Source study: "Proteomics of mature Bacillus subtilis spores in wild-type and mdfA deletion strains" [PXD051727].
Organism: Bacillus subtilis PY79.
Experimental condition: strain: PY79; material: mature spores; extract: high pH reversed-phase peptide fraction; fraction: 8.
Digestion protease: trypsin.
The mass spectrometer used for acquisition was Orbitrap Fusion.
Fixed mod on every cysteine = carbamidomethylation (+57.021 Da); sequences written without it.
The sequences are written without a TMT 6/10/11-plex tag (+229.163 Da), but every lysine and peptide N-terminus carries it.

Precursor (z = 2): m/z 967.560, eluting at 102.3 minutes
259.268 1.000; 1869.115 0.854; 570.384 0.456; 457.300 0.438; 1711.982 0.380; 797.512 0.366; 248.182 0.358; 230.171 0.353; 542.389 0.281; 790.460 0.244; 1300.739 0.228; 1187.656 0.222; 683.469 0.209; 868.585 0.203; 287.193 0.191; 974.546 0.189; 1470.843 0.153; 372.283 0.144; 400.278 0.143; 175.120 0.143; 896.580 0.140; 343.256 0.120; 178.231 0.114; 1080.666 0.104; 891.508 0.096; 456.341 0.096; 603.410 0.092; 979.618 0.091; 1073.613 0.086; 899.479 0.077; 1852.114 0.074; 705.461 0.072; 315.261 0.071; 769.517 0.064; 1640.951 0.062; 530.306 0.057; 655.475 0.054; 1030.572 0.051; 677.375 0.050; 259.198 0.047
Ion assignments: {"175.12": "y1+", "530.31": "y6+", "677.38": "y7+", "790.46": "y8+", "891.51": "y9+", "287.19": "b1+", "400.28": "b2+", "457.30": "b3+", "570.38": "b4+", "683.47": "b5+", "797.51": "b6+", "896.58": "b7+", "974.55": "y10-CH4SO+", "1073.61": "y11-CH4SO+", "1187.66": "y12-CH4SO+", "1300.74": "y13-CH4SO+", "1470.84": "y15-CH4SO+", "979.62": "b8-CH4SO+", "1080.67": "b9-CH4SO+", "259.20": "a1+", "372.28": "a2+", "542.39": "a4+", "655.48": "a5+", "769.52": "a6+", "868.59": "a7+", "230.17": "cleaved tag"}
Best match: GLGIINVM(+15.99)TLFGAGAVR - confident
PTMs: oxidation on M8
Chemical formula: C84[13C]4H149N22[15N]O23S
Calculated monoisotopic mass: 1933.1022 Da
Organism: Bacillus subtilis
Precursor neutral mass: 1933.105 Da
Order not shown by the fragments: G12-V16